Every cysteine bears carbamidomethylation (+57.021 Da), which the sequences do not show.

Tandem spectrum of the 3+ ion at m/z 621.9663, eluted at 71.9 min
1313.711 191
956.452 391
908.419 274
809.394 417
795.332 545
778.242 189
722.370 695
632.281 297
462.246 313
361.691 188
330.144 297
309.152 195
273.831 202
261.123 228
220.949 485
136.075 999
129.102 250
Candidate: KNEEMYLFSPYSVEK
Reliability: fairly high, 90%
Modified residues: none | Elemental formula: C85H126N18O27S | Theoretical neutral mass: 1862.8761 Da | Bond coverage: 5 of 14 | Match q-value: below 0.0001 | Protein: Ribonucleoside-diphosphate reductase (nrdE, A0A0H2ZNG8) | Protein's organism: Streptococcus pneumoniae | Precursor neutral mass: 1862.877 Da
Assignments:
y6 722.370
y6^2 361.691
y7 +S 809.394
b5 632.281
b6 +Y 795.332
b7 +L 908.419
y1-H2O 129.102
int. PY 261.123
immonium Y 136.075

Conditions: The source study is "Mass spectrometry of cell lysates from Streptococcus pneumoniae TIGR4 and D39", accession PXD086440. The study's record names Streptococcus pneumoniae TIGR4 and Streptococcus pneumoniae D39. Sample details: strain: TIGR4; genotype: wild type; material: cell lysate; extract: size-exclusion fractions 4-5, >10 kDa, SDS-PAGE band. Digestion was done with trypsin. The measurements were made on Q Exactive HF.